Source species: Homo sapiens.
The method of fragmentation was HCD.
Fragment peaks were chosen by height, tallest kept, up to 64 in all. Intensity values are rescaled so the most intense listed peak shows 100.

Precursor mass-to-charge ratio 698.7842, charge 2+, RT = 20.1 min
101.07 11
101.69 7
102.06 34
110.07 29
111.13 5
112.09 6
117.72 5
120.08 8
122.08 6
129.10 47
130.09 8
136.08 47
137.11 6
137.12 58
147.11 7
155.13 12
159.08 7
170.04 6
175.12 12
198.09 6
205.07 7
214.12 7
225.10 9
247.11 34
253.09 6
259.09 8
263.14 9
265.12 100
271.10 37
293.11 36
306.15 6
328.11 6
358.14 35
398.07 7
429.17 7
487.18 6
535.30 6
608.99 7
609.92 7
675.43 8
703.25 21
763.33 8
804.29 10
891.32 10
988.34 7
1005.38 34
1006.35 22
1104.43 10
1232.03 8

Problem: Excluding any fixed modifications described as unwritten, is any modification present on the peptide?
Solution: No, none to report.

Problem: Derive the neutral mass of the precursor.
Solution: 1395.554 Da; that is (m/z − 1.00728) times 2.

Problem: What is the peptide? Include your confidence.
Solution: EYVNSTSEESHD
Assignment confidence: almost certain

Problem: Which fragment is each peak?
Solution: [(102.06, "a(1)"), (110.07, "Imm-H"), (136.08, "Imm-Y"), (214.12, "int(VN)"), (225.10, "int(SH)"), (253.09, "y(2)-H2O"), (259.09, "int(EE)"), (263.14, "int(YV)"), (265.12, "a(2)"), (271.10, "y(2)"), (293.11, "b(2)"), (358.14, "y(3)"), (487.18, "y(4)"), (703.25, "y(6)"), (763.33, "b(7)-H2O"), (804.29, "y(7)"), (891.32, "y(8)"), (988.34, "y(9)-NH3"), (1005.38, "y(9)"), (1104.43, "y(10)")]

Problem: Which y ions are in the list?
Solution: y2, y3, y4, y6, y7, y8, y9 and y10.

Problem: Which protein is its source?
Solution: Outer mitochondrial transmembrane helix translocase (ATAD1, Q8NBU5), residues 313 to 324.

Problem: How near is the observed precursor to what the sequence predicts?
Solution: Using the theoretical m/z of 698.7786, one obtains an error of +8.0 ppm.

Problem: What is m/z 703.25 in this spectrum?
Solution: The signal at m/z 703.25 corresponds to y(6), namely the last 6 residues (SEESHD), charge 1+.